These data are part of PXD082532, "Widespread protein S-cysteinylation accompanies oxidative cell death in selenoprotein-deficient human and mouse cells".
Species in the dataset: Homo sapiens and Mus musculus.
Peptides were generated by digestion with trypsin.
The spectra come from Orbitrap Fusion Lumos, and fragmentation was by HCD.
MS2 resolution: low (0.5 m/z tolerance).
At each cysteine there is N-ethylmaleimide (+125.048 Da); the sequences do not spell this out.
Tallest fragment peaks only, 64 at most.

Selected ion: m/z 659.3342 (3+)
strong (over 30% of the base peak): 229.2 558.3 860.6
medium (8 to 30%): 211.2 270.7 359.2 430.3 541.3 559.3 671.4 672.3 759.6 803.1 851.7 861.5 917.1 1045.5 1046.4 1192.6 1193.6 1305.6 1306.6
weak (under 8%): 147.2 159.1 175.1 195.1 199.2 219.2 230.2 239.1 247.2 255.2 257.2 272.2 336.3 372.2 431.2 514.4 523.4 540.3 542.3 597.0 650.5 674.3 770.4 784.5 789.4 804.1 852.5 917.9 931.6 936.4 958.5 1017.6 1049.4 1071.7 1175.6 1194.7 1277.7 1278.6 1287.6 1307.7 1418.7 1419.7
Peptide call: (+42.01)-TLDSWRDEFLIQASPR - 80%
Precursor neutral mass: 1974.981 Da
Marked peaks: y14++ = 860.6, y5 = 558.3, a2 = 229.2, b9 = 1192.6, y6 = 671.4, y13++ = 803.1, b10 = 1305.6, y4 = 430.3, b8 = 1045.5, b9 isotope = 1193.6, b10 isotope = 1306.6, y15++ = 917.1, y5 isotope = 559.3, y6 isotope = 672.3, y3 = 359.2, y5-NH3 = 541.3, b8 isotope = 1046.4, y14-H2O++ = 851.7, y12++ = 759.6, y7 = 784.5, b2-H2O = 239.1, y2-NH3 = 255.2, b8++ = 523.4, b11 = 1418.7, y5-H2O = 540.3, b9++ = 597.0, y1 = 175.1, b2 = 257.2, b3 = 372.2, b8-H2O++ = 514.4, y8 = 931.6, b11 isotope = 1419.7, y10 = 1175.6, y2 = 272.2, b10-H2O = 1287.6, y5-NH3 isotope = 542.3, immonium W = 159.1, y6++ = 336.3